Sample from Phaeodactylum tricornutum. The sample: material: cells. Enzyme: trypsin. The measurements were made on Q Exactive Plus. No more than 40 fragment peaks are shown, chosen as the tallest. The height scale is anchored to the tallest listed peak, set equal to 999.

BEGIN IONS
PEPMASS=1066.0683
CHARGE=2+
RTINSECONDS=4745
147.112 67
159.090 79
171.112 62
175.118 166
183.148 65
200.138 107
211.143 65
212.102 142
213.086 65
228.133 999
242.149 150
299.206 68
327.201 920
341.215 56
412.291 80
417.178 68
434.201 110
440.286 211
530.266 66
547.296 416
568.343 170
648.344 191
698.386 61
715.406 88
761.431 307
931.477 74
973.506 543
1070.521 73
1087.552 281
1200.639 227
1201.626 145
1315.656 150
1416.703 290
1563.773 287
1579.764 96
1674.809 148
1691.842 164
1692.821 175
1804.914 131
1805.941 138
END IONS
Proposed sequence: (cam)-LGVIQFTDLNPDLTPFQR
Match confidence: very likely
Other possibilities: none
Modifications: carbamidomethylation on the N-terminus | Molecular formula: C97H151N25O29 | Calculated mass: 2130.1110 Da | Intensity explained: 87% | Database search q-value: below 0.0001 | From protein: V-type proton ATPase subunit a (PHATRDRAFT_28794, B7G3I2) | Protein positions: 32-49 | Species: Phaeodactylum tricornutum
Assignments: b1+ (171.112) | y1+ (175.118) | a2+ (200.138) | internal NP (212.102) | internal PD (213.086) | b2+ (228.133) | internal IQ (242.149) | a3+ (299.206) | b3+ (327.201) | internal VIQ (341.215) | a4+ (412.291) | b4+ (440.286) | y4-NH3+ (530.266) | y4+ (547.296) | b5+ (568.343) | y5+ (648.344) | b6-NH3+ (698.386) | b6+ (715.406) | y6+ (761.431) | b8+ (931.477) | y8+ (973.506) | y9-NH3+ (1070.521) | y9+ (1087.552) | y10+ (1200.639) | y11+ (1315.656) | y12+ (1416.703) | y13+ (1563.773) | y14-NH3+ (1674.809) | y14+ (1691.842) | y15+ (1804.914)